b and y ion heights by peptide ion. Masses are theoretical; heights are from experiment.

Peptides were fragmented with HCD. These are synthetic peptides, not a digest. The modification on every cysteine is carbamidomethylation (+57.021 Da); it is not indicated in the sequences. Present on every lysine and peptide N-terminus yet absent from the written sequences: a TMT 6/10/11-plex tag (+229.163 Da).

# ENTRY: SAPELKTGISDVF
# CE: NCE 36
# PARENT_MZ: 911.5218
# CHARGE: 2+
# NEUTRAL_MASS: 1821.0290
# m/z  Rel. Int.  Ion
166.086  20  y1
317.202  230  b1
388.239  260  b2
542.842  120  b6++
593.366  70  b7++
614.335  110  b4
621.877  170  b8++
678.419  160  b9++
721.935  90  b10++
727.419  40  b5
779.448  999  b11++
828.982  180  b12++
1084.677  20  b6
1095.625  30  y8
1208.709  40  y9
1434.804  80  y11
1505.841  30  y12
END

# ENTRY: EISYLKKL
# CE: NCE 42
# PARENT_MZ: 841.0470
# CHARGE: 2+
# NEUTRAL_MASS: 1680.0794
# m/z  Rel. Int.  Ion
359.213  999  b1
472.297  320  b2
480.355  20  y4++
489.360  260  y2
559.329  350  b3
561.886  20  y5++
596.871  30  b6++
605.402  50  y6++
661.944  60  y7++
722.392  290  b4
775.500  30  b7++
835.476  220  b5
846.618  220  y3
959.702  100  y4
1122.765  50  y5
1192.734  130  b6
1209.797  180  y6
1322.881  80  y7
END

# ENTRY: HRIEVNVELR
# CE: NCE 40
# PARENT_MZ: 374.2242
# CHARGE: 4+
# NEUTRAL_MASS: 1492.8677
# m/z  Rel. Int.  Ion
175.119  619  y1
184.118  30  b1++
255.824  50  b4+++
262.169  460  b2++
288.203  709  y2
318.711  100  b3++
383.232  999  b4++
417.246  320  y3
432.766  90  b5++
489.788  260  b6++
516.314  50  y4
523.330  30  b2
765.457  70  b4
864.525  20  b5
978.568  30  b6
END

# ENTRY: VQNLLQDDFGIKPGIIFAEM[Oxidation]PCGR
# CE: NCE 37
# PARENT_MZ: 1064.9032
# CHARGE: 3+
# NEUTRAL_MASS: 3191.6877
# m/z  Rel. Int.  Ion
175.119  140  y1
232.140  110  y2
329.239  589  b1
392.171  30  y3
457.297  420  b2
489.224  390  y4
571.340  490  b3
636.259  100  y5
684.424  549  b4
765.302  20  y6
797.508  410  b5
836.339  40  y7
860.957  80  y13++
915.530  999  b12++
925.567  180  b6
946.010  40  y15++
964.056  20  b13++
983.407  60  y8
992.567  150  b14++
1019.544  120  y16++
1040.594  370  b7
1049.109  170  b15++
1077.058  20  y17++
1096.491  20  y9
1105.651  100  b16++
1155.621  430  b8
1179.185  70  b17++
1214.704  60  b18++
1266.597  20  y11
1279.225  100  b19++
1302.689  80  b9
1359.711  130  b10
1363.650  130  y12
1472.795  100  b11
END